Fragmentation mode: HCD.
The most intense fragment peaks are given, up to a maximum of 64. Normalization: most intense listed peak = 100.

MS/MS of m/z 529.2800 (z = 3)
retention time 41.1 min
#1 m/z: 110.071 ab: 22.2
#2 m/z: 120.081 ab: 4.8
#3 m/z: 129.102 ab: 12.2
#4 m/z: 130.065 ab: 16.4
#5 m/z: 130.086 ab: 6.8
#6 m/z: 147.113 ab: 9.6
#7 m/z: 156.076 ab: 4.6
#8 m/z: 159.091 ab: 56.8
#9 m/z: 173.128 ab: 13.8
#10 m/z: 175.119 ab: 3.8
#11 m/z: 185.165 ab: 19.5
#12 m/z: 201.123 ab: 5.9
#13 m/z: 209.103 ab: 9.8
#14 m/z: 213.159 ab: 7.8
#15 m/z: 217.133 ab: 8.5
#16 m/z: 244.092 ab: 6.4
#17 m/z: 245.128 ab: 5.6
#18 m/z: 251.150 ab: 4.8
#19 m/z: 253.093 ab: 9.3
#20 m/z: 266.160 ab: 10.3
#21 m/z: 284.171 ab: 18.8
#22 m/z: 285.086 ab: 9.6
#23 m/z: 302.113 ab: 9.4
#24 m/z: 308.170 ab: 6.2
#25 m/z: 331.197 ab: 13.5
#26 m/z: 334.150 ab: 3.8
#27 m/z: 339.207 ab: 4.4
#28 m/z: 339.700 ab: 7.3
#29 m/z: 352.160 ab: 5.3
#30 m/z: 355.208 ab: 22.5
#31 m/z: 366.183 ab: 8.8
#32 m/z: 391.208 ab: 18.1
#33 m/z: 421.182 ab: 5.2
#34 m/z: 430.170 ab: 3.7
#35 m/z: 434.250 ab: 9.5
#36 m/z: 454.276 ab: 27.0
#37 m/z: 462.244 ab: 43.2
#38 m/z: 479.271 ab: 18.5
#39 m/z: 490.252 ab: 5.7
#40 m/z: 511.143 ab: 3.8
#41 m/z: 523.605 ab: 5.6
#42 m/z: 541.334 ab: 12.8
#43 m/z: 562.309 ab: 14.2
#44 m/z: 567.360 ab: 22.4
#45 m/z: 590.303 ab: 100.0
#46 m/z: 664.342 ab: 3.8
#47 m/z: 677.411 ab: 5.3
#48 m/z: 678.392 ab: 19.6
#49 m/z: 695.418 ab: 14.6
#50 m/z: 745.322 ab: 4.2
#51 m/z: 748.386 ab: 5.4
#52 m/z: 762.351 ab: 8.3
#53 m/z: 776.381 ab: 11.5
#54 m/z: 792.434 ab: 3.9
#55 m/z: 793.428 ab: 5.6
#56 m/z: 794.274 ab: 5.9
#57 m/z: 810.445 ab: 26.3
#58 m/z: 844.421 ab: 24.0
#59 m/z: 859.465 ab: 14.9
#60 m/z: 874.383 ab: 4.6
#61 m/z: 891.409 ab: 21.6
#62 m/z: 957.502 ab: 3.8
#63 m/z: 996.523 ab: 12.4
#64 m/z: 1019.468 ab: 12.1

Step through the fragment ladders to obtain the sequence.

The precursor at m/z 529.2800, charge 3+, has a neutral mass of 1584.818 Da.

y ions read from the C-terminal end; the starting point is water plus a proton (19.018):
y1 147.113: +128.095 = K
y2 284.171: +137.058 = H
y3 355.208: +71.037 = A
y4 454.276: +99.068 = V
y5 567.360: +113.084 = L/I
y6 695.418: +128.058 = Q
y7 810.445: +115.027 = D
y8 996.523: +186.078 = W
Going from the last y ion to the whole peptide (MH+): 589.30 = an unresolved gap

The b series goes from the N-terminus, and its starting value is a proton (1.007):
b? 391.208: +390.201 = an unresolved gap
b? 462.244: +71.036 = A
b? 590.303: +128.059 = Q
b? 776.381: +186.078 = W
b? 891.409: +115.028 = D
b? 1019.468: +128.059 = Q

Putting the steps together: [390.201]AQWDQLVAHK. This is not a full sequence. L stands for leucine or isoleucine, which have the same mass.

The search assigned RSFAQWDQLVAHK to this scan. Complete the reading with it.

390.201: RSF, 390.202 by calculation
The peptide's calculated mass is 1584.816 Da.

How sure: 99%
Fragment assignments:
y_1	147.113
y_2	284.171
y_3	355.208
y_4	454.276
y_5	567.360
y_6	695.418
y_7	810.445
y_8	996.523
b_3	391.208
b_4	462.244
b_5	590.303
b_6	776.381
b_7	891.409
b_8	1019.468
y_1-H2O	129.102
y_1-NH3	130.086
y_2-H2O	266.160
y_6-NH3	678.392
y_6-NH3++	339.700
y_7-H2O	792.434
y_8-NH3++	490.252
b_7-NH3	874.383
a_4	434.250
a_5	562.309
a_6	748.386
precursor-NH3+++	523.605
int LV-CO	185.165
int AH	209.103
int LV	213.159
int DQ	244.092
int WD	302.113
int VAH	308.170
int QWD	430.170
imm. H	110.071
imm. F	120.081
imm. W	159.091